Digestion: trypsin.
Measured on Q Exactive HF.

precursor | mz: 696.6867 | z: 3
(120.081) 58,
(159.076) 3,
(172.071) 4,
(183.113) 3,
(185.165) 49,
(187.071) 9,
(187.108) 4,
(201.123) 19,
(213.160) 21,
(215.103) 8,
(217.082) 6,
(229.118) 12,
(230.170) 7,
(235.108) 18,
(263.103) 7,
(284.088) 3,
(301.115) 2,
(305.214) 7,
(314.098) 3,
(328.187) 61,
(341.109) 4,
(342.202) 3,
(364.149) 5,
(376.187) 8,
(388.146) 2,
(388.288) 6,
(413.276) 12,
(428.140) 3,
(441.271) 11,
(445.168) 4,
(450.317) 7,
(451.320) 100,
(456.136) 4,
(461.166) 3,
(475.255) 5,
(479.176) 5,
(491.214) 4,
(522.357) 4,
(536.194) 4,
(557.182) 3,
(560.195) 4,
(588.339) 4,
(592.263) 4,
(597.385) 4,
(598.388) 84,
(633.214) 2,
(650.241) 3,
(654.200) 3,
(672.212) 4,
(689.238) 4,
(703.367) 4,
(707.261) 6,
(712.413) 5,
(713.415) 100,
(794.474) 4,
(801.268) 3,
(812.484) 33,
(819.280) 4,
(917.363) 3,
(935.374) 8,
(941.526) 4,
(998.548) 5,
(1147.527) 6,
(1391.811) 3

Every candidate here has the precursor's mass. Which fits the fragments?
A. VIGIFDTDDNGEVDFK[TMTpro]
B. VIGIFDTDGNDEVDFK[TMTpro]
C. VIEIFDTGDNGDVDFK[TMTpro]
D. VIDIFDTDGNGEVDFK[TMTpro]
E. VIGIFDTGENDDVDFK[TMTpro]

Best fit: D

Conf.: 99%
Peaks accounted for:
mz,ion
451.32,y1
598.39,y2
713.42,y3
812.48,y4
941.53,y5
998.55,y6
213.16,b2
328.19,b3
441.27,b4
588.34,b5
703.37,b6
1147.53,b11
794.47,y4-H2O
185.17,a2
413.28,a4
159.08,GE-CO internal
172.07,GN internal
187.07,GE internal
187.11,VD-CO internal
201.12,ID-CO internal
215.10,VD internal
217.08,DT internal
229.12,ID internal
235.11,FD-CO internal
263.10,FD internal
301.12,NGE internal
342.20,IDI internal
364.15,FDT internal
376.19,DIF internal
388.15,TDGN internal
479.18,FDTD internal
491.21,DIFD internal
120.08,imm. F
305.21,tag ion